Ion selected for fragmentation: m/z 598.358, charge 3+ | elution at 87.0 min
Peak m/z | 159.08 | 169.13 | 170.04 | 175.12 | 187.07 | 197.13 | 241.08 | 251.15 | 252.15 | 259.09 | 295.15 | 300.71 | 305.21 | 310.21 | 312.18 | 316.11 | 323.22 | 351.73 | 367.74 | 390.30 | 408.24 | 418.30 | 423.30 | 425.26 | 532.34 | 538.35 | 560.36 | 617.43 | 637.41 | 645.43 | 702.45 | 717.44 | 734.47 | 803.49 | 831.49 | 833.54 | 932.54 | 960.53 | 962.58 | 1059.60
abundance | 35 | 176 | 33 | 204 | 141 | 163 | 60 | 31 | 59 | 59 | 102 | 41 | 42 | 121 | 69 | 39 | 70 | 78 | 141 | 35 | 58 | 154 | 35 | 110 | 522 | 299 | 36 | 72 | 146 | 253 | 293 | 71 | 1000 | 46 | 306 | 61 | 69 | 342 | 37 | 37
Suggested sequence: (+304.21)-LNLGEEVPVIIHR
Est. probability: 99%
Elemental formula: C75[13C]7H138N20[15N]2O22
Monoisotopic mass: 1792.0532 Da
Intensity explained: 95%
Bond coverage: 12 of 12
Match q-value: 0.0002
Protein: Ganglioside-induced differentiation-associated protein 1-like 1 (Gdap1l1, B4F774)
Protein positions: 103-115
Observed mass: 1792.052 Da
Interpreted peaks: 159.08 -> internal-GE-CO, 169.13 -> internal-VP-CO, 175.12 -> y1, 187.07 -> internal-GE, 197.13 -> internal-VP, 241.08 -> internal-EE-H2O, 251.15 -> internal-IH, 259.09 -> internal-EE, 295.15 -> y2-NH3, 305.21 -> intact tag, 310.21 -> internal-PVI, 312.18 -> y2, 316.11 -> internal-GEE, 367.74 -> y6++, 390.30 -> a1, 408.24 -> y3-NH3, 418.30 -> b1, 423.30 -> internal-PVII, 425.26 -> y3, 532.34 -> b2, 538.35 -> y4, 560.36 -> internal-PVIIH, 617.43 -> a3, 637.41 -> y5, 645.43 -> b3, 702.45 -> b4, 717.44 -> y6-NH3, 734.47 -> y6, 803.49 -> a5, 831.49 -> b5, 833.54 -> y7, 932.54 -> a6, 960.53 -> b6, 962.58 -> y8, 1059.60 -> b7

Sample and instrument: The specimen is from Rattus norvegicus. Recorded for this sample: material: whole brain. Digestion was done with trypsin. The peptide ions were fragmented by HCD; the mass spectrometer was Orbitrap Fusion.